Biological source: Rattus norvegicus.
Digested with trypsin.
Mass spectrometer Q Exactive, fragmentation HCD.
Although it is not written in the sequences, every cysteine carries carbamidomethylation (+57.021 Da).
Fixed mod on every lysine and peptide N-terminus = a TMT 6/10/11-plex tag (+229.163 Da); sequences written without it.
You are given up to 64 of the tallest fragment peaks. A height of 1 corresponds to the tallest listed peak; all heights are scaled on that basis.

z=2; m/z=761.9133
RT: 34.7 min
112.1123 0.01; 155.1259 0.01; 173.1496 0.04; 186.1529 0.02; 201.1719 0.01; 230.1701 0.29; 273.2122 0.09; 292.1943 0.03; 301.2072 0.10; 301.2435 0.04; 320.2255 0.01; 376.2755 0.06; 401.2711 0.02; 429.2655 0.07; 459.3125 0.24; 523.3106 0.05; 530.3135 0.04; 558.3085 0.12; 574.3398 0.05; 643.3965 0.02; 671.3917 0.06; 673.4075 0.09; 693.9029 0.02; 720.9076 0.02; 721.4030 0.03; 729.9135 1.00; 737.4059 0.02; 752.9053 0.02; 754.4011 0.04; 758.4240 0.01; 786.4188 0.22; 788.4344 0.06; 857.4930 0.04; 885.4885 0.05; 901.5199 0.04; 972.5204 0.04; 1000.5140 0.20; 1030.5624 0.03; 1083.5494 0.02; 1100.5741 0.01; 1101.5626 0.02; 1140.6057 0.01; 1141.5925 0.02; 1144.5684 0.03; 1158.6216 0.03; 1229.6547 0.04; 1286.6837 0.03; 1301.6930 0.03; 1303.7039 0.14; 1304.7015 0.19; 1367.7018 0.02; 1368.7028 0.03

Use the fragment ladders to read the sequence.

With a charge of 2+, the precursor at m/z 761.9133 amounts to 1521.812 Da as a neutral molecule.

y ions in order from the C-terminus, measured from water plus a proton (19.018):
y1 376.2755: +357.2577 = K(+229.16)
y2 523.3106: +147.0351 = M(+15.99)
y4 737.4059: +214.0953 = a mass that would fit D + V
Taking the last y ion from MH+ leaves 785.41 = a gap, left open

From a start of one proton (1.007), the b ions read from the N-terminal end:
b1 301.2072: +300.1999 = A with the terminal +229.16
b2 429.2655: +128.0583 = Q
b3 558.3085: +129.0430 = E
b4 671.3917: +113.0832 = L/I
b5 786.4188: +115.0271 = D
b6 885.4885: +99.0697 = V
b7 1000.5140: +115.0255 = D
MH+ minus water minus the last b ion: 504.29 = a mass that would fit K(+229.16) + M(+15.99)

The assignment is AQELDVDM[Oxidation]K, and calculation gives its mass as 1521.811 Da. The masses do not tell L from I, so that choice is not read from the ladders.

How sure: firm, 99%
Fragment ions:
729.91	prec-CH4SO++
230.17	intact tag
459.31	y2-CH4SO+
786.42	b5+
1000.51	b7+
558.31	b3+
301.21	b1+
273.21	a1+
673.41	y4-CH4SO+
429.27	b2+
376.28	y1+
788.43	y5-CH4SO+
671.39	b4+
523.31	y2+
574.34	y3-CH4SO+
885.49	b6+
530.31	a3+
901.52	y6-CH4SO+
972.52	a7+
857.49	a6+
1158.62	y8-CH4SO+
1030.56	y7-CH4SO+
401.27	a2+
1083.55	b8-CH4SO+
752.91	prec-H2O++
737.41	y4+
643.40	a4+
758.42	a5+